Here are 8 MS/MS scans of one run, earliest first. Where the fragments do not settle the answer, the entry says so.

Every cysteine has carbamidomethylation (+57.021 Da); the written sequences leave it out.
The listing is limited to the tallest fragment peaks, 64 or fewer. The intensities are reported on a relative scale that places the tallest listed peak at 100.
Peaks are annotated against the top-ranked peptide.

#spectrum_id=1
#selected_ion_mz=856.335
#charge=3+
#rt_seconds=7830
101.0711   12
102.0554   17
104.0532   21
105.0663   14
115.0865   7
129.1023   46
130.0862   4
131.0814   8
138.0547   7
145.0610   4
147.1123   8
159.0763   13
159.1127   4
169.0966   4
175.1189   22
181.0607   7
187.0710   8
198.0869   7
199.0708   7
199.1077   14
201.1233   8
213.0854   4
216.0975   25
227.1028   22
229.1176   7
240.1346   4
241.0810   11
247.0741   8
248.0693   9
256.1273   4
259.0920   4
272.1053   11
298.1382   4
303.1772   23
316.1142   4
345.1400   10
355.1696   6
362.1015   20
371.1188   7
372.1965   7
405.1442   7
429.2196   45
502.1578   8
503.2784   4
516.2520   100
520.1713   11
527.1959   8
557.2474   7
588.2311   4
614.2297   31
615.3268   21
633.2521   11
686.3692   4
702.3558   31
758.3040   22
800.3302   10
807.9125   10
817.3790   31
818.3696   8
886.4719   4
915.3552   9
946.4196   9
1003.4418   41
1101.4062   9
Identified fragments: 175.1189 = y1 +R | 303.1772 = y2 +Q | 527.1959 = y4 +GS(ph) | 614.2297 = y5 +S | 800.3302 = y7 +SV | 915.3552 = y8 +D | 159.0763 = b2 +GT | 405.1442 = b4 +MD | 520.1713 = b5 +D | 633.2521 = b6 +I | 372.1965 = y3-H3PO4 | 429.2196 = y4-H3PO4 | 516.2520 = y5-H3PO4 | 702.3558 = y7-H3PO4 | 817.3790 = y8-H3PO4 | 946.4196 = y9-H3PO4 | 1003.4418 = y10-H3PO4 | 272.1053 = b3-H2O | 502.1578 = b5-H2O | 131.0814 = a2 | 145.0610 = internal GS | 187.0710 = internal EG | 198.0869 = internal SQ-H2O | 201.1233 = internal IS | 216.0975 = internal SQ | 229.1176 = internal DI | 241.0810 = internal EE-H2O | 247.0741 = internal MD | 259.0920 = internal EE | 316.1142 = internal EEG | 345.1400 = internal SQE | 362.1015 = internal MDD | 101.0711 = imm. Q | 102.0554 = imm. E | 104.0532 = imm. M
Possible sequences:
  GTMDDISQEEGSSQGEDSVSGS(ph)QR via the M+1 peak - 0.95

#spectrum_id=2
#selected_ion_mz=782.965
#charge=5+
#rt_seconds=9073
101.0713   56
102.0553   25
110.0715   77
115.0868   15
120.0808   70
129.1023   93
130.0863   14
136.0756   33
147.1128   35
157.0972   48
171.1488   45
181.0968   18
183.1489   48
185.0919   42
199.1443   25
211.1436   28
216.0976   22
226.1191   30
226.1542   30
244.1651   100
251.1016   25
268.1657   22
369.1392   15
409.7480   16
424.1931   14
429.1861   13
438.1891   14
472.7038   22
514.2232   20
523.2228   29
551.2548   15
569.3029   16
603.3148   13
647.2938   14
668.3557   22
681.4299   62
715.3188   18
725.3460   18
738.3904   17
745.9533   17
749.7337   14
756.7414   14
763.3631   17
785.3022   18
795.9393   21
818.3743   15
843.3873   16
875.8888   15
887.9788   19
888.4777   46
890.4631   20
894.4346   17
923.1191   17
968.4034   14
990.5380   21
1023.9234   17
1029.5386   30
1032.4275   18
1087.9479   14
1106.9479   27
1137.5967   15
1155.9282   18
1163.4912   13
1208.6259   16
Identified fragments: 147.1128 = y1 +K | 244.1651 = y2 +P | 681.4299 = y6 | 409.7480 = y7^2 +H | 990.5380 = y9 +GD | 1137.5967 = y10 +F | 569.3029 = y10^2 | 795.9393 = y15^2 | 887.9788 = y17^2 +PS | 185.0919 = b2 +SP | 514.2232 = b5 +QNS | 129.1023 = y1-H2O | 130.0863 = y1-NH3 | 226.1542 = y2-H2O | 429.1861 = b8-H3PO4^2 | 472.7038 = b9-H3PO4^2 | 523.2228 = b10-H3PO4^2 | 157.0972 = a2 | 101.0713 = imm. Q | 110.0715 = imm. H | 120.0808 = imm. F | 888.4777 = y17^2+i
Possible sequences:
  SPQNSHS(ph)HSTPSSSVRPNS(ph)PSPTALAFGDHPIVQPK via the M+2 peak - 0.15
  SPQNSHSHS(ph)TPSSSVRPNS(ph)PSPTALAFGDHPIVQPK via the M+2 peak - 0.10
  SPQNSHSHST(ph)PSSSVRPNS(ph)PSPTALAFGDHPIVQPK via the M+2 peak - 0.10
  SPQNS(ph)HSHSTPSSSVRPNS(ph)PSPTALAFGDHPIVQPK via the M+2 peak - 0.05
These differ only in where the modification sits.

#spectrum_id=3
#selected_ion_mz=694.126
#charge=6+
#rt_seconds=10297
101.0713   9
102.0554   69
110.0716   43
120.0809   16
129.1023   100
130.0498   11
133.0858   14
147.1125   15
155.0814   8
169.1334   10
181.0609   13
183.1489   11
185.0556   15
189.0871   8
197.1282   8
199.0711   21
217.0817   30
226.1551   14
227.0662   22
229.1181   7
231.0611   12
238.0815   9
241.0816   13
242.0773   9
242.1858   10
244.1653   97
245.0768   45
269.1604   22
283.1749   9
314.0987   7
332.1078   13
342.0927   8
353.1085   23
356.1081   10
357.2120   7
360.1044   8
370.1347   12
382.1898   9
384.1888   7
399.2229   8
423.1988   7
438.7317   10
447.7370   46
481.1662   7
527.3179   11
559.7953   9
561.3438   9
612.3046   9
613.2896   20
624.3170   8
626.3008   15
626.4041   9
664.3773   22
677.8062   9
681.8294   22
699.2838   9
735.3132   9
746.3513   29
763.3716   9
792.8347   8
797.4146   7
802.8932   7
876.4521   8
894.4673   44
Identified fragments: 269.1604 = y2 +HI | 384.1888 = y3 +D | 612.3046 = y5 +DL | 797.4146 = y7 +GK | 894.4673 = y8 +P | 447.7370 = y8^2 | 613.2896 = y11^2 +SED | 677.8062 = y12^2 +E | 792.8347 = y14^2 +DD | 242.1858 = b2 +LK | 357.2120 = b3 +D | 527.3179 = b5 +LG | 664.3773 = b6 +H | 559.7953 = b10^2 | 624.3170 = b11^2 +E | 681.8294 = b12^2 +D | 746.3513 = b13^2 +E | 802.8932 = b14^2 +L | 876.4521 = y8-H2O | 438.7317 = y8-H2O^2 | 283.1749 = internal PGK | 314.0987 = internal DES-H2O | 332.1078 = internal DES | 342.0927 = internal DED-H2O | 360.1044 = internal DED | 423.1988 = internal DLGH | 699.2838 = internal PVEEED | 101.0713 = imm. Q | 102.0554 = imm. E | 110.0716 = imm. H
Possible sequences:
  LKDLGHPVEEEDELES(ph)GDQEDEDDESEDPGKDLDHI via the M+2 peak - 0.95

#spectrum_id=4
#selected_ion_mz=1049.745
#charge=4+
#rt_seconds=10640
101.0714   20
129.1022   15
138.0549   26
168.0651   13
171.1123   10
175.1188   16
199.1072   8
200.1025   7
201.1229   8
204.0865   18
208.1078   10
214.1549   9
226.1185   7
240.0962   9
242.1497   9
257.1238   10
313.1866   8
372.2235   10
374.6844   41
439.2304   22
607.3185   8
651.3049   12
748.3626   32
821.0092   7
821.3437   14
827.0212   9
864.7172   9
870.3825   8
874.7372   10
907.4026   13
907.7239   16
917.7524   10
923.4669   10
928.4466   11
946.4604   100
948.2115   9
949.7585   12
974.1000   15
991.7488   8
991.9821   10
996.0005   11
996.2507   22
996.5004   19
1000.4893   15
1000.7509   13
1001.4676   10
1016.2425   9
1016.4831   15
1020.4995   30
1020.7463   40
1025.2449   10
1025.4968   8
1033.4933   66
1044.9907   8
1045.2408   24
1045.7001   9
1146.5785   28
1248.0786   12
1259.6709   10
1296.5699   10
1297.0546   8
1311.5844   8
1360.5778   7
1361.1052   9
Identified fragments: 175.1188 = y1 +R | 439.2304 = y3 +YT | 651.3049 = y5 +PD | 748.3626 = y6 +P | 374.6844 = y6^2 | 946.4604 = y8 +PT | 1033.4933 = y9 +S | 1146.5785 = y10 +L | 1259.6709 = y11 +L | 242.1497 = b2 +QL | 821.3437 = b15^2 | 870.3825 = b24^3 | 928.4466 = y8-H2O | 1296.5699 = b24-NH3^2 | 1360.5778 = b25-NH3^2 | 101.0714 = a1 | 214.1549 = a2 | 1044.9907 = precursor-H2O^4 | 1045.2408 = precursor-NH3^4 | 171.1123 = internal PT-CO | 199.1072 = internal PT | 200.1025 = internal QA | 201.1229 = internal LS | 226.1185 = internal QP | 257.1238 = internal QQ | 313.1866 = internal ALQ
Possible sequences:
  QLS(ph)ADSAEAHSAHQQPPHYTTSALQQALLSPTPPDYTR via the M+1 peak - 0.30
  QLSADS(ph)AEAHSAHQQPPHYTTSALQQALLSPTPPDYTR via the M+1 peak - 0.25
  QLSADSAEAHS(ph)AHQQPPHYTTSALQQALLSPTPPDYTR via the M+1 peak - 0.15
These differ only in where the modification sits.

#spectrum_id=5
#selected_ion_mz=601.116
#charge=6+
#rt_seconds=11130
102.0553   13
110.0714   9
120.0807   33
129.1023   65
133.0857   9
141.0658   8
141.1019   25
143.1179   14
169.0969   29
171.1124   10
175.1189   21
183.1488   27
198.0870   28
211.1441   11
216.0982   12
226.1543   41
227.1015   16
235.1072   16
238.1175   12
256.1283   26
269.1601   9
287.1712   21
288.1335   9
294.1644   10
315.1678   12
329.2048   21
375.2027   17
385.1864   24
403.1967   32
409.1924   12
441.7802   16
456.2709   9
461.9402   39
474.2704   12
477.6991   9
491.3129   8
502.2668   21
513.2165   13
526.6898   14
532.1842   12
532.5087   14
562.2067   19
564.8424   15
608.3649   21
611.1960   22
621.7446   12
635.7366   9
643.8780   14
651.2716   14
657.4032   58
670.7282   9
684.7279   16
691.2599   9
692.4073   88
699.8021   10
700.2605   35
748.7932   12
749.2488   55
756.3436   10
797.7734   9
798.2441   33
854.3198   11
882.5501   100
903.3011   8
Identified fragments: 175.1189 = y1 +R | 657.4032 = y6 | 329.2048 = y6^2 | 882.5501 = y8 +PK | 441.7802 = y8^2 | 491.3129 = y9^2 +V | 564.8424 = y10^2 +F | 608.3649 = y11^2 +S | 643.8780 = y12^2 +A | 692.4073 = y13^2 +P | 461.9402 = y13^3 | 294.1644 = b2 +RH | 409.1924 = b3 +D | 798.2441 = b13^2 | 903.3011 = b15^2 +PL | 611.1960 = b11-H3PO4^2 | 684.7279 = b12-H3PO4^2 | 749.2488 = b13-H3PO4^2 | 797.7734 = b14-H3PO4^2 | 854.3198 = b15-H3PO4^2 | 141.1019 = internal PA-CO | 143.1179 = internal VA-CO | 169.0969 = internal PA | 171.1124 = internal VA | 183.1488 = internal PL-CO | 198.0870 = internal ASG-H2O | 211.1441 = internal PL | 216.0982 = internal ASG | 226.1543 = internal PK | 227.1015 = internal EP | 235.1072 = internal SF | 238.1175 = internal PAS-H2O | 256.1283 = internal PAS | 315.1678 = internal VASG | 403.1967 = internal PASF | 502.2668 = internal PASFV | 102.0553 = imm. E | 110.0714 = imm. H | 120.0807 = imm. F
Possible sequences:
  RHDS(ph)S(ph)GSGHS(ph)AFEPLVASGVPASFVPKPGSLKR - 0.25
  RHDS(ph)SGS(ph)GHS(ph)AFEPLVASGVPASFVPKPGSLKR - 0.25
  RHDSS(ph)GS(ph)GHS(ph)AFEPLVASGVPASFVPKPGSLKR - 0.20
  RHDS(ph)S(ph)GS(ph)GHSAFEPLVASGVPASFVPKPGSLKR - 0.15
These differ only in where the modification sits.

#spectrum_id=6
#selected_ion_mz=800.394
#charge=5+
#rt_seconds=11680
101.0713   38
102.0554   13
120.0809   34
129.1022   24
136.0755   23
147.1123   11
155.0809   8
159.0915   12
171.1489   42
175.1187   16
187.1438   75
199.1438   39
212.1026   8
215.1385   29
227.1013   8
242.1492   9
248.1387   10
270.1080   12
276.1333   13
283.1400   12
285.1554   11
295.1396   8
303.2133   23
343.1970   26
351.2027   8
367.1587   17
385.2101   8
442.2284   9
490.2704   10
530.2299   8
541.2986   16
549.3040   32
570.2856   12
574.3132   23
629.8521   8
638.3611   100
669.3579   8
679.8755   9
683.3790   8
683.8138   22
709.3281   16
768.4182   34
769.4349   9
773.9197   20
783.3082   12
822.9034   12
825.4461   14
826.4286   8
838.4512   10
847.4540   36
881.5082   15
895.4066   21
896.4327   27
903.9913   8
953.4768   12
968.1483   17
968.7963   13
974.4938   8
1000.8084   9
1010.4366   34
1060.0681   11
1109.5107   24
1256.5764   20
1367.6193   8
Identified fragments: 147.1123 = y1 +K | 303.2133 = y2 +R | 638.3611 = y11^2 | 822.9034 = y14^2 +STT(ph) | 199.1438 = b2 +VV | 541.2986 = b6 | 768.4182 = b8 +VQ | 881.5082 = b9 +L | 129.1022 = y1-H2O | 629.8521 = y11-NH3^2 | 679.8755 = y12-H3PO4^2 | 773.9197 = y14-H3PO4^2 | 847.4540 = y15-H3PO4^2 | 903.9913 = y16-H3PO4^2 | 1060.0681 = y20-H3PO4^2 | 171.1489 = a2 | 212.1026 = internal PGG | 270.1080 = internal PGD | 285.1554 = internal GVQ | 367.1587 = internal PPGD | 385.2101 = internal VLGD | 101.0713 = imm. Q | 120.0809 = imm. F | 136.0755 = imm. Y
Possible sequences:
  VVLGDGVQLPPGDYSTT(ph)PGGTLFSTT(ph)PGGTRIIYDRK via the M+2 peak - 0.45
  VVLGDGVQLPPGDYS(ph)TTPGGTLFSTT(ph)PGGTRIIYDRK via the M+2 peak - 0.15
  VVLGDGVQLPPGDYST(ph)TPGGTLFSTT(ph)PGGTRIIYDRK via the M+2 peak - 0.10
  VVLGDGVQLPPGDY(ph)STTPGGTLFSTT(ph)PGGTRIIYDRK via the M+2 peak - 0.10
These differ only in where the modification sits.

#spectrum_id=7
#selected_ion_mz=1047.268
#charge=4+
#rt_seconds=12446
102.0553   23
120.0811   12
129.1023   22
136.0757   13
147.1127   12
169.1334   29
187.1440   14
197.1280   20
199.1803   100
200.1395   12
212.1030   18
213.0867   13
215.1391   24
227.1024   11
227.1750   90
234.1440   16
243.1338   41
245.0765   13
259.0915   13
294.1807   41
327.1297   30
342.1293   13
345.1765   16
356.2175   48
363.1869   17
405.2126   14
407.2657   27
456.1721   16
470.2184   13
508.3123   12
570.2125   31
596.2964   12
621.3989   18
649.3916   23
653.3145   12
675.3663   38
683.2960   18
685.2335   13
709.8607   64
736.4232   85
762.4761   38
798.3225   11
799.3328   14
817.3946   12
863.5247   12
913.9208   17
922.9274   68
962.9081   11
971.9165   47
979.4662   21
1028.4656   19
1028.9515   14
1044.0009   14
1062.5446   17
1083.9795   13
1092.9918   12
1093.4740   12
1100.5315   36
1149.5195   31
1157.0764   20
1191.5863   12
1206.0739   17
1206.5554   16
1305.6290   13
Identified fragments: 147.1127 = y1 +K | 234.1440 = y2 +S | 363.1869 = y3 +E | 675.3663 = y6 +PSK | 971.9165 = y17^2 | 1028.4656 = y18^2 +I | 1149.5195 = y20^2 +LE | 1206.0739 = y21^2 +I | 227.1750 = b2 +LL | 356.2175 = b3 +E | 649.3916 = b6 +PPV | 762.4761 = b7 +L | 863.5247 = b8 +T | 129.1023 = y1-H2O | 345.1765 = y3-H2O | 922.9274 = y17-H3PO4^2 | 962.9081 = y17-H2O^2 | 979.4662 = y18-H3PO4^2 | 1044.0009 = y19-H3PO4^2 | 1083.9795 = y19-H2O^2 | 1100.5315 = y20-H3PO4^2 | 1157.0764 = y21-H3PO4^2 | 199.1803 = a2 | 621.3989 = a6 | 169.1334 = internal PV-CO | 187.1440 = internal LT-CO | 197.1280 = internal PV | 212.1030 = internal PN | 213.0867 = internal DP | 215.1391 = internal LT | 227.1024 = internal EP | 243.1338 = internal LE | 245.0765 = internal DE | 259.0915 = internal EE | 294.1807 = internal PPV | 327.1297 = internal DPN | 342.1293 = internal PDE | 407.2657 = internal PPVL | 456.1721 = internal PNDE | 508.3123 = internal PPVLT | 570.2125 = internal PNDEN | 683.2960 = internal PNDENL | 102.0553 = imm. E
Possible sequences:
  LLEPPVLTLDPNDENLILEIPDEKEEATSNS(ph)PSKESK via the M+2 peak - 0.55
  LLEPPVLTLDPNDENLILEIPDEKEEATS(ph)NSPSKESK via the M+2 peak - 0.15
  LLEPPVLTLDPNDENLILEIPDEKEEAT(ph)SNSPSKESK via the M+2 peak - 0.10
These differ only in where the modification sits.

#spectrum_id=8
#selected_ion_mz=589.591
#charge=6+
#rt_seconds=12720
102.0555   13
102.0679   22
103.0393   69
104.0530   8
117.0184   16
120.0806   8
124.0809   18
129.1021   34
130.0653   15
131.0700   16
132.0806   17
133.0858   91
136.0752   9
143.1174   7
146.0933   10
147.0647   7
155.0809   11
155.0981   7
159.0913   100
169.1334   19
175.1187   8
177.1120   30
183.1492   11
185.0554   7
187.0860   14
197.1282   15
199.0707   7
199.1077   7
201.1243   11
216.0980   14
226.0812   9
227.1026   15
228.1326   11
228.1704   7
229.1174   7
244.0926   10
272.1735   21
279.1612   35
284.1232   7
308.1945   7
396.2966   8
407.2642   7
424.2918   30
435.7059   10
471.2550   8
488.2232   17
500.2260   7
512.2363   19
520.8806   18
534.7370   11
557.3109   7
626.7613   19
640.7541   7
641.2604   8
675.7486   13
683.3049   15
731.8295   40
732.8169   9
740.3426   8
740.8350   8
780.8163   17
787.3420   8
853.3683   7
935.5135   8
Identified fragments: 175.1187 = y1 +R | 272.1735 = y2 +P | 557.3109 = y4 +ER | 279.1612 = y4^2 | 228.1704 = b2 +KV | 424.2918 = b4 +PV | 935.5135 = b9 | 435.7059 = y7-H3PO4^2 | 500.2260 = y8-H3PO4^2 | 308.1945 = b3-NH3 | 407.2642 = b4-NH3 | 396.2966 = a4 | 284.1232 = internal PEG | 512.2363 = internal PEGLD | 102.0555 = imm. E | 159.0913 = imm. W
Possible sequences:
  KVPVPEGLDLDAWINEPLS(ph)DS(ph)ES(ph)EDERPR - 0.50

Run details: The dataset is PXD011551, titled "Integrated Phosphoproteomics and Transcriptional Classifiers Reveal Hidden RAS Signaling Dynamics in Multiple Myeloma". The sample was prepared from Homo sapiens. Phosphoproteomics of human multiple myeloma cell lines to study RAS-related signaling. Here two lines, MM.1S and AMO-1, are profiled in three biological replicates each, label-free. Conditions of this sample: health: multiple myeloma; strain: AMO-1; extract: phosphopeptide enrichment (Fe3+-IMAC). Digested with trypsin. Measured on Q Exactive Plus (HCD).